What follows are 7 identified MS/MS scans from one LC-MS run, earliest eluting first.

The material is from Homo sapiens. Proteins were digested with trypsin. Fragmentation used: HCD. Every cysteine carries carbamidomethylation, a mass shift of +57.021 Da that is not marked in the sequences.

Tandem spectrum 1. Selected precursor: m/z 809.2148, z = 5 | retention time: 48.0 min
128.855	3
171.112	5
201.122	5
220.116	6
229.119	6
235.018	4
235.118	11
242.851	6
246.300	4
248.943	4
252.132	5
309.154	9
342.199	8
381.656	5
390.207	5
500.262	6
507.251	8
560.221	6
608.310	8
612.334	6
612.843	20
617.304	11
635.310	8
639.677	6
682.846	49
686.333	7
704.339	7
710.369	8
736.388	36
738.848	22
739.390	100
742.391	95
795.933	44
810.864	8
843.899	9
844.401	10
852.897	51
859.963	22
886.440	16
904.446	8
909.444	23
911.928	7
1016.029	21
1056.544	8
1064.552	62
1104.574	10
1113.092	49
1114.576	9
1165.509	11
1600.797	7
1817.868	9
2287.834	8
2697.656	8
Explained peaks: 390.207 = y(4) | 608.310 = y(6) | 682.846 = y(13)^2 | 739.390 = y(14)^2 | 795.933 = y(15)^2 | 859.963 = y(16)^2 | 639.677 = y(18)^3 | 1016.029 = y(20)^2 | 1064.552 = y(21)^2 | 1113.092 = y(22)^2 | 742.391 = y(22)^3 | 235.118 = b(2) | 617.304 = b(6) | 309.154 = b(6)^2 | 704.339 = b(7) | 904.446 = b(9) | 738.848 = b(14)^2 | 852.897 = b(16)^2 | 1817.868 = b(17) | 909.444 = b(17)^2 | 1104.574 = y(22)-NH3^2 | 686.333 = b(7)-H2O | 886.440 = b(9)-H2O | 500.262 = b(10)-H2O^2 | 843.899 = b(16)-H2O^2 | 844.401 = b(16)-NH3^2 | 201.122 = internal SL | 229.119 = internal DL | 252.132 = internal PPG | 342.199 = internal LDL | 507.251 = internal PPGGPT
Call: PHPSPTSLSLQSEDLDLPPGGPTQIISTRPSVEAFGGTR (high, 90%)
Theoretical neutral mass: 4041.0443 Da; Explained intensity: 79%; Bonds covered: 16 of 38

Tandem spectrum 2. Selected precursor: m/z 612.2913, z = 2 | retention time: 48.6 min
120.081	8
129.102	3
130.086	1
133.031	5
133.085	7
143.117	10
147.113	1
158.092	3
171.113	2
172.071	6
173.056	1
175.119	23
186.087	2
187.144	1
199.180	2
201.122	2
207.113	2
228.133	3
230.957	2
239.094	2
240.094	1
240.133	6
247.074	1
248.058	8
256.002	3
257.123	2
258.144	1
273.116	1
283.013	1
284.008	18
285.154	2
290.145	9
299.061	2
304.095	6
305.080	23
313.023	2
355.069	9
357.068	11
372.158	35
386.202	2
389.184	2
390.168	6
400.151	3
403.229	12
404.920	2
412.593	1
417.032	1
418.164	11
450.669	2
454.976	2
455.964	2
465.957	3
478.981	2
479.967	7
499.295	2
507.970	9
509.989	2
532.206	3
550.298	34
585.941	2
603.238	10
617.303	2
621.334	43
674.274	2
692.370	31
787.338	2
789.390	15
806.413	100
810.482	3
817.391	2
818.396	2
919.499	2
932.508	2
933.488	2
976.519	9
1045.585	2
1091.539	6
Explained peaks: 175.119 = y(1) | 290.145 = y(2) | 403.229 = y(3) | 550.298 = y(4) | 621.334 = y(5) | 692.370 = y(6) | 806.413 = y(7) | 919.499 = y(8) | 976.519 = y(9) | 1091.539 = y(10) | 247.074 = b(2) | 304.095 = b(3) | 158.092 = y(1)-NH3 | 273.116 = y(2)-NH3 | 386.202 = y(3)-NH3 | 789.390 = y(7)-NH3 | 143.117 = internal GI-CO | 171.113 = internal GI | 173.056 = internal DG | 186.087 = internal NA | 228.133 = internal IN | 257.123 = internal NAA | 285.154 = internal GIN | 120.081 = imm F
Call: MDGINAAFLDR selected as M+1 (high, 90%)
Theoretical neutral mass: 1221.5812 Da; Explained intensity: 57%; Bonds covered: 10 of 10

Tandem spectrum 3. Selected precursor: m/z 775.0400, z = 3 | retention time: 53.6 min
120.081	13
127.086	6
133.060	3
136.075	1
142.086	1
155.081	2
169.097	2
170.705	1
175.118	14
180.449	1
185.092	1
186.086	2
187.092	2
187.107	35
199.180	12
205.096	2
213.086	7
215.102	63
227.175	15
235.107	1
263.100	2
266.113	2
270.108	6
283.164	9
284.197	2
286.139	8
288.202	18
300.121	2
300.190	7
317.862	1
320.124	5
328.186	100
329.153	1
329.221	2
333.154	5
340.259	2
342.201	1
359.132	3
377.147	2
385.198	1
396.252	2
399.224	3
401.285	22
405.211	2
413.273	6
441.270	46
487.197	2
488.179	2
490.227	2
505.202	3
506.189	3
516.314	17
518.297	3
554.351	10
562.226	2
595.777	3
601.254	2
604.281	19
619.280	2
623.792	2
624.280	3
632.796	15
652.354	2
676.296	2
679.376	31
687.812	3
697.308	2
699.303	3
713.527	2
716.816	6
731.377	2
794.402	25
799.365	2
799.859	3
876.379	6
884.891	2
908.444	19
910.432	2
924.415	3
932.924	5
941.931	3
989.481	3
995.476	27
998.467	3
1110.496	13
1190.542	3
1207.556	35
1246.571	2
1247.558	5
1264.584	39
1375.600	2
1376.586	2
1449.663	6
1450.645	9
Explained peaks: 175.118 = y(1) | 288.202 = y(2) | 401.285 = y(3) | 516.314 = y(4) | 679.376 = y(5) | 794.402 = y(6) | 908.444 = y(7) | 995.476 = y(8) | 1110.496 = y(9) | 1207.556 = y(10) | 604.281 = y(10)^2 | 1264.584 = y(11) | 632.796 = y(11)^2 | 697.308 = y(12)^2 | 1450.645 = y(13) | 799.365 = y(14)^2 | 941.931 = y(17)^2 | 998.467 = y(18)^2 | 215.102 = b(2) | 328.186 = b(3) | 441.270 = b(4) | 554.351 = b(5) | 1246.571 = y(11)-H2O | 1247.558 = y(11)-NH3 | 623.792 = y(11)-H2O^2 | 624.280 = y(11)-NH3^2 | 1375.600 = y(12)-H2O | 1376.586 = y(12)-NH3 | 716.816 = y(13)-H2O^2 | 876.379 = y(16)-H2O^2 | 932.924 = y(17)-H2O^2 | 187.107 = a(2) | 300.190 = a(3) | 413.273 = a(4) | 127.086 = internal GP-CO | 155.081 = internal GP | 185.092 = internal PD-CO | 199.180 = internal II-CO | 205.096 = internal FG | 213.086 = internal PD | 227.175 = internal II | 235.107 = internal DF-CO | 263.100 = internal DF | 270.108 = internal GPD | 284.197 = internal ILG | 286.139 = internal LGD | 320.124 = internal GDF | 340.259 = internal IIL | 342.201 = internal DIL | 377.147 = internal GDFG | 399.224 = internal ILGD | 120.081 = imm F | 136.075 = imm Y
Call: DVIILGDFGQ[Deamidated]GPDSNDYDILR (very high, 98%)
Theoretical neutral mass: 2322.1016 Da; Explained intensity: 88%; Bonds covered: 18 of 20

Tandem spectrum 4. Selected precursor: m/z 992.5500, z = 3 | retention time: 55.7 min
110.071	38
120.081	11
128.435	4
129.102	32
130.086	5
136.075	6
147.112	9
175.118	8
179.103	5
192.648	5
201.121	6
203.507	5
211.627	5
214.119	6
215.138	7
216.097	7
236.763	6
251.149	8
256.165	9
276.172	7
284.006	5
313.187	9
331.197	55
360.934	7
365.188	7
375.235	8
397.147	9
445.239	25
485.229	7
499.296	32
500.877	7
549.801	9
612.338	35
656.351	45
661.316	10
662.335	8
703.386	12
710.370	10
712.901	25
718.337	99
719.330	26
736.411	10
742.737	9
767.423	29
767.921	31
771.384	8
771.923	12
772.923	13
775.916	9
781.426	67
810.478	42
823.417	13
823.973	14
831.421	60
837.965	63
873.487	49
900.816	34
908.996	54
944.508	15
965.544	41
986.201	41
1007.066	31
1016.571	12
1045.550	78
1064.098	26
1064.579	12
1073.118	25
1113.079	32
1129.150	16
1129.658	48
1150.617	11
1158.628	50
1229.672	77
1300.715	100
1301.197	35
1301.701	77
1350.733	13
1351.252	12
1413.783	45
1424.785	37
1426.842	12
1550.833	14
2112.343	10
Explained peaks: 147.112 = y(1) | 331.197 = y(3) | 445.239 = y(4) | 661.316 = y(6) | 718.337 = y(7) | 831.421 = y(8) | 944.508 = y(9) | 1045.550 = y(10) | 1158.628 = y(11) | 1229.672 = y(12) | 1300.715 = y(13) | 1413.783 = y(14) | 1550.833 = y(15) | 775.916 = y(15)^2 | 276.172 = b(2) | 375.235 = b(3) | 656.351 = b(6) | 771.384 = b(7) | 549.801 = b(10)^2 | 1424.785 = b(13) | 712.901 = b(13)^2 | 781.426 = b(14)^2 | 837.965 = b(15)^2 | 873.487 = b(16)^2 | 908.996 = b(17)^2 | 965.544 = b(18)^2 | 1129.150 = b(21)^2 | 129.102 = y(1)-H2O | 130.086 = y(1)-NH3 | 313.187 = y(3)-H2O | 214.119 = y(4)-H2O^2 | 767.423 = y(15)-NH3^2 | 823.973 = y(16)-NH3^2 | 251.149 = b(5)-H2O^2 | 772.923 = b(14)-NH3^2 | 1007.066 = b(19)-H2O^2 | 1064.098 = b(20)-NH3^2 | 986.201 = precursor-H2O^3 | 215.138 = internal LT | 256.165 = internal LAA | 397.147 = internal GSHD | 110.071 = imm H | 120.081 = imm F | 767.921 = y(15)-NH3^2 iso1 | 1129.658 = b(21)^2 iso1
Call: FKVGSHDLTLVNLHLAALTLLGSENPSK selected as M+1 (high, 90%)
Theoretical neutral mass: 2973.6288 Da; Explained intensity: 71%; Bonds covered: 18 of 27

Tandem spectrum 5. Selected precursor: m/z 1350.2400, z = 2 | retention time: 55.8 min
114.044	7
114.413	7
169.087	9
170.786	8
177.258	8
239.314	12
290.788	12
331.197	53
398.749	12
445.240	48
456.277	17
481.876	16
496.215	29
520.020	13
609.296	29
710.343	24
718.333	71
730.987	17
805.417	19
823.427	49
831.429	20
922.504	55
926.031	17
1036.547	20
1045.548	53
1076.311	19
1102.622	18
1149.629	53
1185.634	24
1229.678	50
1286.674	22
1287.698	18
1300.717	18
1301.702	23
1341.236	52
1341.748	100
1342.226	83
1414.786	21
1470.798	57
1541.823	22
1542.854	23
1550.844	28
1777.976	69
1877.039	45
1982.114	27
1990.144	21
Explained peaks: 331.197 = y(3) | 445.240 = y(4) | 718.333 = y(7) | 831.429 = y(8) | 1045.548 = y(10) | 1229.678 = y(12) | 1300.717 = y(13) | 1550.844 = y(15) | 1777.976 = y(17) | 1877.039 = y(18) | 1990.144 = y(19) | 1102.622 = y(21)^2 | 496.215 = b(5) | 609.296 = b(6) | 710.343 = b(7) | 823.427 = b(8) | 922.504 = b(9) | 1036.547 = b(10) | 1149.629 = b(11) | 1286.674 = b(12) | 1470.798 = b(14) | 1541.823 = b(15) | 1982.114 = b(19) | 805.417 = b(8)-H2O | 926.031 = b(18)-H2O^2 | 1341.236 = precursor-H2O^2 | 1341.748 = precursor-NH3^2
Call: VGSHDLTLVNLHLAALTLLGSENPSK (very high, 99%)
Theoretical neutral mass: 2698.4654 Da; Explained intensity: 75%; Bonds covered: 16 of 25

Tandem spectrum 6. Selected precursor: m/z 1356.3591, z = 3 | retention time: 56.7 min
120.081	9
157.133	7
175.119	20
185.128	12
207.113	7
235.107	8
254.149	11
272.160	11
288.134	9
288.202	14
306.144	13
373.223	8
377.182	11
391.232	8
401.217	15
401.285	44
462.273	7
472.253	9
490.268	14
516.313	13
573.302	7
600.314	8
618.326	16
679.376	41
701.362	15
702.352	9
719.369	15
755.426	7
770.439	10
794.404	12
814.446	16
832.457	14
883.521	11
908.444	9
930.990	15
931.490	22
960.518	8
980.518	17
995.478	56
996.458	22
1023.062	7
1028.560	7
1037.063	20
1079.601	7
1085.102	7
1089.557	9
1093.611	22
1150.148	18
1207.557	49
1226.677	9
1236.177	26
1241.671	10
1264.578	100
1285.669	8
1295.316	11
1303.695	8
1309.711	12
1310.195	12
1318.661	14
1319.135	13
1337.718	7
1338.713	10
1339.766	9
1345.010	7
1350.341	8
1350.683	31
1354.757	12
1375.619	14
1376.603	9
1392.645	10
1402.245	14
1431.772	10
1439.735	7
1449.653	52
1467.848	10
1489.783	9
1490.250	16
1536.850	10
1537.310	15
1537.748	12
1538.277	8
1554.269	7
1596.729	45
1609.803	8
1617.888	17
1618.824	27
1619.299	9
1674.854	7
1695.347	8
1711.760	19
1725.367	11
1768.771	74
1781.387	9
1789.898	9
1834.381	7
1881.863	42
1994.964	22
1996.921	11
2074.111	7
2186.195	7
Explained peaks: 175.119 = y(1) | 288.202 = y(2) | 401.285 = y(3) | 516.313 = y(4) | 679.376 = y(5) | 794.404 = y(6) | 908.444 = y(7) | 995.478 = y(8) | 1207.557 = y(10) | 1264.578 = y(11) | 1392.645 = y(12) | 1449.653 = y(13) | 1596.729 = y(14) | 1711.760 = y(15) | 1768.771 = y(16) | 1881.863 = y(17) | 1994.964 = y(18) | 1318.661 = y(24)^2 | 1554.269 = y(28)^2 | 1674.854 = y(30)^2 | 1725.367 = y(31)^2 | 185.128 = b(2) | 272.160 = b(3) | 490.268 = b(5) | 618.326 = b(6) | 719.369 = b(7) | 832.457 = b(8) | 960.518 = b(9) | 1089.557 = b(10) | 1303.695 = b(12) | 1431.772 = b(13) | 930.990 = b(17)^2 | 980.518 = b(18)^2 | 1037.063 = b(19)^2 | 2186.195 = b(20) | 1093.611 = b(20)^2 | 1150.148 = b(21)^2 | 1236.177 = b(23)^2 | 1309.711 = b(24)^2 | 1402.245 = b(26)^2 | 1375.619 = y(12)-NH3 | 1609.803 = y(29)-NH3^2 | 254.149 = b(3)-H2O | 401.217 = b(4)-H2O | 472.253 = b(5)-H2O | 600.314 = b(6)-H2O | 701.362 = b(7)-H2O | 702.352 = b(7)-NH3 | 814.446 = b(8)-H2O | 1285.669 = b(12)-H2O | 1028.560 = b(19)-NH3^2 | 1085.102 = b(20)-NH3^2 | 157.133 = a(2) | 462.273 = a(5) | 1350.341 = precursor-H2O^3 | 1350.683 = precursor-NH3^3 | 207.113 = internal SF-CO | 235.107 = internal SF | 288.134 = internal ASF-H2O | 306.144 = internal ASF | 377.182 = internal ASFA | 120.081 = imm F | 931.490 = b(17)^2 iso1
Call: LASFAQTLQETLKGEKDVIILGDFGQGPDSNDYDILR (very high, 99%)
Theoretical neutral mass: 4066.0535 Da; Explained intensity: 75%; Bonds covered: 29 of 36

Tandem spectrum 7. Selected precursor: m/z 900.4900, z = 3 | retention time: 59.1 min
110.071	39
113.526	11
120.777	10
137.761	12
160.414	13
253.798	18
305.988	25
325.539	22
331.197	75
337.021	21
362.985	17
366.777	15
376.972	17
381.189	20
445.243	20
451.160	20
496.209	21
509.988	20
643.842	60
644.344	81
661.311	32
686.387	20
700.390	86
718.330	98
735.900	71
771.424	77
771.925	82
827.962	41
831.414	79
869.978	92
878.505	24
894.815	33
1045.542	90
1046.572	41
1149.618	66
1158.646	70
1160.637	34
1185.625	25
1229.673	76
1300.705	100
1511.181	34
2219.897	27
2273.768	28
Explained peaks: 331.197 = y(3) | 445.243 = y(4) | 661.311 = y(6) | 718.330 = y(7) | 831.414 = y(8) | 1045.542 = y(10) | 1158.646 = y(11) | 1229.673 = y(12) | 1300.705 = y(13) | 381.189 = b(4) | 496.209 = b(5) | 1149.618 = b(11) | 643.842 = b(12)^2 | 700.390 = b(13)^2 | 735.900 = b(14)^2 | 771.424 = b(15)^2 | 827.962 = b(16)^2 | 878.505 = b(17)^2 | 869.978 = b(17)-NH3^2 | 894.815 = precursor-NH3^3 | 110.071 = imm H | 644.344 = b(12)^2 iso1 | 771.925 = b(15)^2 iso1
Call: VGSHDLTLVNLHLAALTLLGSENPSK (high, 90%)
Theoretical neutral mass: 2698.4654 Da; Explained intensity: 77%; Bonds covered: 14 of 25